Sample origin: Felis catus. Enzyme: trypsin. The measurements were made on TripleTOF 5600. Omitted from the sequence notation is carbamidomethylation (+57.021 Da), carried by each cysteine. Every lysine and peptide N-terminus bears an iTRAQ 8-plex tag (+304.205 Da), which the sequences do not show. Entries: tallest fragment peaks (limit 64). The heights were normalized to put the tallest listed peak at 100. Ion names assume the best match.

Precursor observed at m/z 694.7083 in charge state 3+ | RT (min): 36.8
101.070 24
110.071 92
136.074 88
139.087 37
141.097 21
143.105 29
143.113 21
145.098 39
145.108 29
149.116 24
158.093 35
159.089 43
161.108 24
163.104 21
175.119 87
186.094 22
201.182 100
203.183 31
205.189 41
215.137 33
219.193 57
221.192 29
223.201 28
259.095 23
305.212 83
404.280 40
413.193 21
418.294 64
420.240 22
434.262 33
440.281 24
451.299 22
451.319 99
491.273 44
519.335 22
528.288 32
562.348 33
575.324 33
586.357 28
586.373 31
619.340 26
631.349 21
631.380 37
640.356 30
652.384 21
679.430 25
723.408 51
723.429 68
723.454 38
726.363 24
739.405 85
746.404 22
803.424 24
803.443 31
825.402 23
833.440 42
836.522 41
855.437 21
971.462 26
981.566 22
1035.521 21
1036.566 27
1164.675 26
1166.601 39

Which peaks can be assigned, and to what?
175.12  y1 +R
631.38  y5
746.40  y6 +D
803.42  y7 +G
739.41  b3 +RYD
491.27  b5²⁺ +LE
1166.60  b7 +QG
640.36  b8²⁺ +L
726.36  b10²⁺ +GD
158.09  y1-NH3
631.35  b8-H2O²⁺
101.07  imm Q
136.07  imm Y
305.21  whole tag

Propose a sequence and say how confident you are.
1. RYDLEQGLGDLLTER (99%)